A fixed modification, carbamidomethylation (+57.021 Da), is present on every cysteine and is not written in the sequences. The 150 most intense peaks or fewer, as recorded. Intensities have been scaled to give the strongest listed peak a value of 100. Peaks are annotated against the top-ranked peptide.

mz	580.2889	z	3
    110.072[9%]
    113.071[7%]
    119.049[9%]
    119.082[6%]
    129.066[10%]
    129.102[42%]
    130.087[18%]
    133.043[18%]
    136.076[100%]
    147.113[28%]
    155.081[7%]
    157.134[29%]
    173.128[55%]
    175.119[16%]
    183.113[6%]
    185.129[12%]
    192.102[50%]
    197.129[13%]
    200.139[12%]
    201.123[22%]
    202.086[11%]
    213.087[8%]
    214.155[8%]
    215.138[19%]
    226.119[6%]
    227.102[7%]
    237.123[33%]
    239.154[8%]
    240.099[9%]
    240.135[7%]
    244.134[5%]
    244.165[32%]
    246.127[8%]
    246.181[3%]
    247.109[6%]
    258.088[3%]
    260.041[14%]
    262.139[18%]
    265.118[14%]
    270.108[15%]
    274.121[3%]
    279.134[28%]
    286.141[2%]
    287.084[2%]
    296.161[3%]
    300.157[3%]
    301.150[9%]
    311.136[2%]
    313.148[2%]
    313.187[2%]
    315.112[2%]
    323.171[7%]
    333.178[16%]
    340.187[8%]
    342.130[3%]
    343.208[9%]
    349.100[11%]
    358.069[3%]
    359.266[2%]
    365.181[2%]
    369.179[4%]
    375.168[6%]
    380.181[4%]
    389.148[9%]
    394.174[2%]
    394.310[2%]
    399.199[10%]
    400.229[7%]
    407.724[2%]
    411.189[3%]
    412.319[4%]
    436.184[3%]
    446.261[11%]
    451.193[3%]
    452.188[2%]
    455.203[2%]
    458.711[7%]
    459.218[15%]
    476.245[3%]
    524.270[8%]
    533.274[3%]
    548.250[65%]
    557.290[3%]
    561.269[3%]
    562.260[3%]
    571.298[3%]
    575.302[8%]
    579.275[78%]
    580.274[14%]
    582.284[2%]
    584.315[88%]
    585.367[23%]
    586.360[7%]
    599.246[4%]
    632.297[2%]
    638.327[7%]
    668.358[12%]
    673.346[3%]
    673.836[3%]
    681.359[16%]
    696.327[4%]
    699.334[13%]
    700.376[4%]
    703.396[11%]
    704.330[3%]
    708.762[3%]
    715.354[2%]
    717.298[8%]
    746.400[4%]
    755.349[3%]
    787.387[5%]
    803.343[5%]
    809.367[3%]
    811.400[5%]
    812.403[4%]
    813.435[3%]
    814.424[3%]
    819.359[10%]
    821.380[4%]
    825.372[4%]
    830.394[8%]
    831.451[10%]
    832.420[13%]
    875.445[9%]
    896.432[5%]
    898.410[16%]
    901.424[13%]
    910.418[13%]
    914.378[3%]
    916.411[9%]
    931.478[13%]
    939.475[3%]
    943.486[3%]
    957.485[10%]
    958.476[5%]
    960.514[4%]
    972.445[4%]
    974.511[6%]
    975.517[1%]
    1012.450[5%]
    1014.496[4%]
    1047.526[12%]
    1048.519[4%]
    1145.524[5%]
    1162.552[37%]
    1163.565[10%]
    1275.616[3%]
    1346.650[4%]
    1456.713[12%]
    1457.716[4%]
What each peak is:
| m/z | ion |
|---|---|
| 129.10 | y1-H2O |
| 130.09 | y1-NH3 |
| 136.08 | Y immonium |
| 147.11 | y1 |
| 237.12 | a2 |
| 244.13 | y2-H2O |
| 247.11 | b2-H2O |
| 262.14 | y2 |
| 265.12 | b2 |
| 300.16 | int(AID) |
| 301.15 | int(TQA) |
| 313.19 | int(QAI) |
| 333.18 | y3 |
| 365.18 | a3 |
| 375.17 | b3-H2O |
| 407.72 | y7-NH3 2+ |
| 446.26 | y4 |
| 524.27 | y9 2+ |
| 557.29 | y5-H2O |
| 575.30 | y5 |
| 638.33 | y11 2+ |
| 673.84 | y12 2+ |
| 703.40 | y6 |
| 813.44 | y7-H2O |
| 814.42 | y7-NH3 |
| 831.45 | y7 |
| 943.49 | y8-NH3 |
| 960.51 | y8 |
| 1047.53 | y9 |
| 1145.52 | y10-NH3 |
| 1162.55 | y10 |
| 1163.57 | y10 iso1 |
| 1275.62 | y11 |
| 1346.65 | y12 |
| 1456.71 | y13-H2O |
| 1457.72 | y13-H2O iso1 |
Candidates:
* YTQAIDSEQKEIADK (0.99)
Bond coverage: 13 of 14

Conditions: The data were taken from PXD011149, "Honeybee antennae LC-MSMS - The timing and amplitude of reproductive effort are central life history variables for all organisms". The sample under study is from Apis mellifera. Cleavage enzyme: trypsin. Acquisition instrument: Q Exactive.